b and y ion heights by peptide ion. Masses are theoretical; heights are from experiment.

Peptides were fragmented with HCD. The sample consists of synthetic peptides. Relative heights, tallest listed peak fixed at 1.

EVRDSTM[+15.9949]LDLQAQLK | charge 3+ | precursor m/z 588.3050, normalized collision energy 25
147.113 ... 0.13 y(1), 229.118 ... 0.17 b(2), 260.197 ... 0.16 y(2), 350.721 ... 0.10 y(6)^2, 388.255 ... 0.14 y(3)
418.184 ... 0.34 b(7)^2, 459.293 ... 0.43 y(4), 464.777 ... 0.04 y(8)^2, 474.726 ... 0.04 b(8)^2, 500.246 ... 0.07 b(4)
532.240 ... 0.32 b(9)^2, 538.294 ... 0.10 y(9)^2, 587.351 ... 0.63 y(5), 588.782 ... 0.12 b(10)^2, 688.326 ... 0.32 b(6)
700.435 ... 0.70 y(6), 767.898 ... 0.16 y(13)^2, 815.462 ... 1.00 y(7), 835.361 ... 0.60 b(7), 928.546 ... 0.56 y(8)
948.445 ... 0.11 b(8), 1063.472 ... 0.28 b(9), 1176.557 ... 0.05 b(10)

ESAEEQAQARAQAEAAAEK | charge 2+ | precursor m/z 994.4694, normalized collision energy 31
147.113 ... 0.63 y(1), 276.155 ... 0.65 y(2), 288.119 ... 0.07 b(3), 347.193 ... 1.00 y(3), 417.162 ... 0.27 b(4)
418.230 ... 0.67 y(4), 489.267 ... 0.79 y(5), 546.204 ... 0.08 b(5), 618.309 ... 0.24 y(6), 650.300 ... 0.17 b(12)^2
657.842 ... 0.05 y(13)^2, 674.263 ... 0.07 b(6), 685.818 ... 0.17 b(13)^2, 689.346 ... 0.34 y(7), 721.871 ... 0.53 y(14)^2
745.300 ... 0.08 b(7), 750.340 ... 0.35 b(14)^2, 785.858 ... 0.39 b(15)^2, 786.392 ... 0.68 y(15)^2, 817.405 ... 0.06 y(8)
821.377 ... 0.38 b(16)^2, 850.914 ... 0.27 y(16)^2, 856.895 ... 0.17 b(17)^2, 873.358 ... 0.06 b(8), 886.432 ... 0.18 y(17)^2
888.442 ... 0.20 y(9), 921.417 ... 0.08 b(18)^2, 929.948 ... 0.38 y(18)^2, 944.396 ... 0.08 b(9), 1044.543 ... 0.17 y(10)
1100.497 ... 0.19 b(10), 1115.580 ... 0.26 y(11), 1171.534 ... 0.20 b(11), 1243.639 ... 0.26 y(12), 1299.592 ... 0.31 b(12)
1314.676 ... 0.25 y(13), 1370.630 ... 0.27 b(13), 1442.735 ... 0.08 y(14), 1499.672 ... 0.50 b(14), 1570.709 ... 0.33 b(15)
1641.746 ... 0.40 b(16), 1712.783 ... 0.27 b(17), 1841.826 ... 0.18 b(18)

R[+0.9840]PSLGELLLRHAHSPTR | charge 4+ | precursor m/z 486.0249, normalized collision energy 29
175.119 ... 0.02 y(1), 187.113 ... 0.02 y(3)^2, 230.629 ... 0.04 y(4)^2, 299.159 ... 0.10 y(5)^2, 334.677 ... 0.07 y(6)^2
373.219 ... 0.29 y(3), 396.563 ... 0.04 y(10)^3, 403.207 ... 0.02 y(7)^2, 434.258 ... 0.11 y(11)^3, 460.251 ... 0.31 y(4)
477.272 ... 0.11 y(12)^3, 481.257 ... 0.05 y(8)^2, 496.279 ... 0.56 y(13)^3, 533.974 ... 0.36 y(14)^3, 537.799 ... 0.18 y(9)^2
562.985 ... 1.00 y(15)^3, 589.660 ... 0.11 b(16)^3, 594.341 ... 0.27 y(10)^2, 595.336 ... 0.93 y(16)^3, 597.310 ... 0.10 y(5)
650.883 ... 0.18 y(11)^2, 715.405 ... 0.04 y(12)^2, 743.916 ... 0.52 y(13)^2, 800.458 ... 0.17 y(14)^2, 805.406 ... 0.02 y(7)
843.974 ... 0.18 y(15)^2

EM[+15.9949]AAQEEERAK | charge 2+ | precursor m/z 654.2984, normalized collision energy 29
147.113 ... 0.40 y(1), 218.150 ... 0.64 y(2), 277.085 ... 0.54 b(2), 348.122 ... 0.21 b(3), 445.222 ... 0.11 y(7)^2
480.741 ... 0.24 y(8)^2, 503.294 ... 0.21 y(4), 516.259 ... 0.42 y(9)^2, 632.336 ... 0.63 y(5), 761.379 ... 0.83 y(6)
889.437 ... 0.98 y(7), 960.474 ... 0.76 y(8), 1031.512 ... 1.00 y(9)

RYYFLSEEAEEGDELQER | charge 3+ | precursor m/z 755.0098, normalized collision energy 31
175.119 ... 0.16 y(1), 304.162 ... 0.21 y(2), 320.172 ... 0.03 b(2), 372.197 ... 0.03 b(5)^2, 415.713 ... 0.03 b(6)^2
432.220 ... 0.33 y(3), 483.235 ... 0.11 b(3), 544.756 ... 0.11 b(8)^2, 545.304 ... 0.26 y(4), 580.275 ... 0.05 b(9)^2
630.303 ... 0.26 b(4), 674.347 ... 0.33 y(5), 743.388 ... 0.60 b(5), 789.374 ... 0.23 y(6), 830.420 ... 0.25 b(6)
846.395 ... 1.00 y(7), 959.462 ... 0.46 b(7), 975.438 ... 0.53 y(8), 1088.505 ... 0.49 b(8), 1104.480 ... 0.31 y(9)
1159.542 ... 0.29 b(9), 1175.517 ... 0.16 y(10), 1288.584 ... 0.18 b(10), 1304.560 ... 0.04 y(11), 1417.627 ... 0.03 b(11)

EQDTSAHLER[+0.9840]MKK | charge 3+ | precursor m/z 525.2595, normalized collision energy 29
147.113 ... 0.12 y(1), 258.108 ... 0.05 b(2), 275.208 ... 0.06 y(2), 403.234 ... 0.03 y(6)^2, 406.248 ... 0.11 y(3)
471.763 ... 0.11 y(7)^2, 507.282 ... 0.18 y(8)^2, 550.798 ... 0.57 y(9)^2, 563.333 ... 0.03 y(4), 601.322 ... 0.39 y(10)^2
658.835 ... 1.00 y(11)^2, 692.376 ... 0.06 y(5), 722.864 ... 0.02 y(12)^2, 805.460 ... 0.07 y(6), 942.519 ... 0.03 y(7)

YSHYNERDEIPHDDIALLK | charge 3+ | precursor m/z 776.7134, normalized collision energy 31
147.113 ... 0.59 y(1), 251.103 ... 0.06 b(2), 260.197 ... 0.48 y(2), 388.162 ... 0.23 b(3), 444.318 ... 0.05 y(4)
462.761 ... 0.30 y(8)^2, 511.287 ... 1.00 y(9)^2, 557.402 ... 0.22 y(5), 597.744 ... 0.50 b(9)^2, 654.286 ... 0.42 b(10)^2
702.813 ... 0.08 b(11)^2, 771.342 ... 0.44 b(12)^2, 787.456 ... 0.22 y(7), 886.369 ... 0.39 b(14)^2, 889.458 ... 0.22 y(15)^2
924.515 ... 0.08 y(8), 942.911 ... 0.21 b(15)^2, 970.989 ... 0.27 y(16)^2, 978.430 ... 0.74 b(16)^2, 1021.568 ... 0.62 y(9)
1034.972 ... 0.33 b(17)^2, 1039.519 ... 0.21 y(17)^2, 1065.438 ... 0.09 b(8), 1194.481 ... 0.28 b(9), 1307.565 ... 0.64 b(10)

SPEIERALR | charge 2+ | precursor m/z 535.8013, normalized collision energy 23
175.119 ... 1.00 y(1), 185.092 ... 0.16 b(2), 258.174 ... 0.09 y(4)^2, 288.203 ... 0.10 y(2), 314.135 ... 0.18 b(3)
359.240 ... 0.15 y(3), 379.238 ... 0.72 y(6)^2, 427.219 ... 0.06 b(4), 443.759 ... 0.83 y(7)^2, 492.285 ... 0.19 y(8)^2
515.341 ... 0.54 y(4), 556.261 ... 0.49 b(5), 712.362 ... 0.07 b(6), 886.510 ... 0.09 y(7), 896.484 ... 0.71 b(8)